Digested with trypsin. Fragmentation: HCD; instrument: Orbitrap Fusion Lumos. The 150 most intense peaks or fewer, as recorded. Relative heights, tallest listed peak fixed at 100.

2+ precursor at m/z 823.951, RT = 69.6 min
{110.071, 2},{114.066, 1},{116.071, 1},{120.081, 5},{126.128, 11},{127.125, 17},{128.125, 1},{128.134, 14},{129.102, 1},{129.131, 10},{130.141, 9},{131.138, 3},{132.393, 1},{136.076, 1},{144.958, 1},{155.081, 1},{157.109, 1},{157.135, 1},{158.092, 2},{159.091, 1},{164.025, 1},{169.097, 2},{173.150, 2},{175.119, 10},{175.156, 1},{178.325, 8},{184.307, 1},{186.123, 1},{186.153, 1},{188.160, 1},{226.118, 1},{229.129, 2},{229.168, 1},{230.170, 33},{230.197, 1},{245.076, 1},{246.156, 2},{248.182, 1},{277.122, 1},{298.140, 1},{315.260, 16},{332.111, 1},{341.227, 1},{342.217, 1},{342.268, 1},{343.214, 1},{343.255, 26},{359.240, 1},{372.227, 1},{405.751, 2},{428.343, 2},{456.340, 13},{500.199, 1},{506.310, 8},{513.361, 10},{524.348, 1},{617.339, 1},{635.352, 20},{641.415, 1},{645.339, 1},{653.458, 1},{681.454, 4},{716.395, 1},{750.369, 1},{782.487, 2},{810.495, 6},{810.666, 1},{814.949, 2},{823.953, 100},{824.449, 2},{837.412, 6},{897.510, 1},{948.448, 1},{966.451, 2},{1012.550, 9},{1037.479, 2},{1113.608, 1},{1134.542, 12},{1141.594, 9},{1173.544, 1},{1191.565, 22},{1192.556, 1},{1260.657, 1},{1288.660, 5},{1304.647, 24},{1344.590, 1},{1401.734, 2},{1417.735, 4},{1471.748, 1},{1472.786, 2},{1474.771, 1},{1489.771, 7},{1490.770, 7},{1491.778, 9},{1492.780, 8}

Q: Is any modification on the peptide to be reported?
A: Yes, a TMT 6/10/11-plex tag on the N-terminus.

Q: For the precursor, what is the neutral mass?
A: Result 1645.887 Da; calc: (m/z − 1.00728) × 2.

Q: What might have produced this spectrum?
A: [+229.1629]-ILGPAESDEFLAR - 99%

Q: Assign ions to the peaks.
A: y1 175.119, y2 246.156, y3 359.240, y4 506.310, y5 635.352, y6 750.369, y7 837.412, y8 966.451, y9 1037.479, y10 1134.542, y11 1191.565, y12 1304.647, b1 343.255, b2 456.340, b3 513.361, b5 681.454, b6 810.495, b8 1012.550, b9 1141.594, b10 1288.660, b11 1401.734, b12 1472.786, y1-18 157.109, y1-17 158.092, y2-17 229.129, y3-18 341.227, y3-17 342.217, y5-18 617.339, y8-18 948.448, y11-18 1173.544, a1 315.260, a2 428.343, a5 653.458, prec-18^2 814.949, prec^2 823.953, internal GP 155.081, internal PA 169.097, internal GPA 226.118, internal DE 245.076, internal PAE 298.140, internal ESD 332.111, internal PAESD 500.199, F immonium 120.081, cleaved tag 230.170, reporter 126.128, reporter 127.125, reporter 128.125, reporter 128.134, reporter 129.131, reporter 130.141, reporter 131.138, prec^2+i 824.449